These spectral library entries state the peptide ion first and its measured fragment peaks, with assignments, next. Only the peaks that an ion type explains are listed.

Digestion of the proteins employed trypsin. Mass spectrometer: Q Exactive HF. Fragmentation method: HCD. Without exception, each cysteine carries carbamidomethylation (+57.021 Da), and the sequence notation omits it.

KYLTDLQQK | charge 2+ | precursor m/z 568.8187
101.07 62 imm. Q
129.10 999 y1-H2O
130.09 48 y1-NH3
136.08 309 imm. Y
147.11 95 y1
187.14 148 internal LT-CO
215.14 78 internal LT
258.14 45 y2-NH3
274.15 50 b2-H2O
275.14 38 b2-NH3
275.17 57 y2
292.16 44 b2
357.18 48 internal DLQ
385.22 49 y3-H2O
387.23 41 b3-H2O
403.23 43 y3
516.31 157 y4
559.81 60 prec-H2O(2+)
560.30 206 prec-NH3(2+)
621.33 44 b5
631.34 76 y5
732.39 309 y6
845.47 423 y7
1008.53 377 y8
Confidence: 99%

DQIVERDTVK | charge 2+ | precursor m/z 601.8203
102.06 36 imm. E
129.10 999 y1-H2O
130.09 110 y1-NH3
147.11 231 y1
216.10 24 a2
226.08 179 b2-H2O
227.06 51 b2-NH3
244.09 370 b2
357.18 58 b3
470.72 75 b8-NH3(2+)
544.31 24 y9(2+)
747.41 34 y6
846.47 102 y7
856.42 24 b7
957.47 33 b8
1056.53 85 b9
Confidence: 99%